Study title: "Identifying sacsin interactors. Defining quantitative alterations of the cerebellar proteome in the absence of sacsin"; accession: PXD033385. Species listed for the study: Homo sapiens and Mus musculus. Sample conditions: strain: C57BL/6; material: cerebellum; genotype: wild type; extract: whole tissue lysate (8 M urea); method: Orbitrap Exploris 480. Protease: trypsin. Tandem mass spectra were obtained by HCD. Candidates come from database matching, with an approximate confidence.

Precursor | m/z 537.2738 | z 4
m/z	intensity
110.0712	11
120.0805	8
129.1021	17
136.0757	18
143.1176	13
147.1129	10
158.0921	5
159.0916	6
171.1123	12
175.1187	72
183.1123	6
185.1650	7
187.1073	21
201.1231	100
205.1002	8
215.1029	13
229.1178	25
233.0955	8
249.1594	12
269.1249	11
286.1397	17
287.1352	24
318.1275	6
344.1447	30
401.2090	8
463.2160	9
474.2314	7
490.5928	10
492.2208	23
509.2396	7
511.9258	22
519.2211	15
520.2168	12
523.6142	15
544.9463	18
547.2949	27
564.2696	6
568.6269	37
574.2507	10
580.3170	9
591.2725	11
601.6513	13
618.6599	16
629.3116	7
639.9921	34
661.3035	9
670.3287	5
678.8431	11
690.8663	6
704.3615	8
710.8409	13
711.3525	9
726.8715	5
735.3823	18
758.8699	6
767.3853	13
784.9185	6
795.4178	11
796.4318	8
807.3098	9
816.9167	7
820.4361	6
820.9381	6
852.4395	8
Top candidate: DLDVAVLVGSM[+15.9949]PRREGMER
Posterior probability: 0.90
Lower-ranked matches: DLDVAVLVGSMPRREGM[+15.9949]ER (confidence 0.05)
Too few site-determining ions to place the modification firmly.
Mods: oxidation on M11 | Mass error: -0.4 ppm | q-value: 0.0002 | Protein match: Malate dehydrogenase, cytoplasmic (Mdh1, P14152) | Position in protein: 80-98 | Taxon: Mus musculus | Residues the ladder does not order: D1-L2, G9-E15, G16-E18
Annotation for the leading candidate:
m/z 201.1231: a_2
m/z 175.1187: y_1
m/z 568.6269: y_15+++
m/z 639.9921: y_17+++
m/z 344.1447: b_3
m/z 229.1178: b_2
m/z 287.1352: y_2-NH3
m/z 492.2208: y_4
m/z 511.9258: y_13+++
m/z 187.1073: DV-CO internal
m/z 544.9463: y_14+++
m/z 735.3823: y_13-CH4SO++
m/z 286.1397: DVA internal
m/z 767.3853: y_13++
m/z 601.6513: y_16+++
m/z 710.8409: y_12++
m/z 215.1029: DV internal
m/z 143.1176: VA-CO internal
m/z 171.1123: VA internal
m/z 678.8431: y_12-CH4SO++
m/z 661.3035: y_11++
m/z 852.4395: y_15++
m/z 816.9167: y_14++
m/z 474.2314: y_12+++
m/z 629.3116: y_11-CH4SO++
m/z 820.9381: y_15-CH4SO++ M+1
m/z 820.4361: y_15-CH4SO++
m/z 784.9185: y_14-CH4SO++
m/z 758.8699: y_13-NH3++
m/z 158.0921: y_1-NH3